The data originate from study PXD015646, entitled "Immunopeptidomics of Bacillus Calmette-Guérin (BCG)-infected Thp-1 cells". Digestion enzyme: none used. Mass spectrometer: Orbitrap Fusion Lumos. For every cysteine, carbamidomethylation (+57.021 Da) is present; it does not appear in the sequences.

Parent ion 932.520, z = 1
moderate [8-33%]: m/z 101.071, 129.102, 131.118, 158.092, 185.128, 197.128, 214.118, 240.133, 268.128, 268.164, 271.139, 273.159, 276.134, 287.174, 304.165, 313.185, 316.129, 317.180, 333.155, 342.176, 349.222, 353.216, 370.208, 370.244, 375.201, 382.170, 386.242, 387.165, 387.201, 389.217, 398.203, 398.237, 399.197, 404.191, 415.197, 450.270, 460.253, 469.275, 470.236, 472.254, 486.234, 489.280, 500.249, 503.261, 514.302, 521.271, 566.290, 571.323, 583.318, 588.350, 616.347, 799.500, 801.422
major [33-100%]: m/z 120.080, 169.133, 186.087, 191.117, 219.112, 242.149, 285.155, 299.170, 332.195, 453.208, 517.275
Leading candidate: FALQGVNAL - 99%
Modified residues: none | Calculated monoisotopic mass: 931.5127 Da | Cleavages seen: 6 of 8 | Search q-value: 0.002 | Protein: Zinc finger protein ZFAT (ZFAT, Q9P243) | Residues: 523-531
Ions assigned: [(219.112, "b2"), (285.155, "internal QGV"), (299.170, "y3-H2O"), (120.080, "immonium F"), (517.275, "b5"), (191.117, "a2"), (332.195, "b3"), (271.139, "internal GVN"), (342.176, "internal GVNA"), (370.208, "internal ALQG"), (313.185, "internal ALQ"), (588.350, "a6"), (489.280, "a5"), (399.197, "internal QGVN"), (460.253, "b4"), (101.071, "immonium Q"), (500.249, "b5-NH3"), (317.180, "y3"), (801.422, "b8"), (616.347, "b6"), (398.237, "y4-H2O"), (185.128, "y2-H2O")]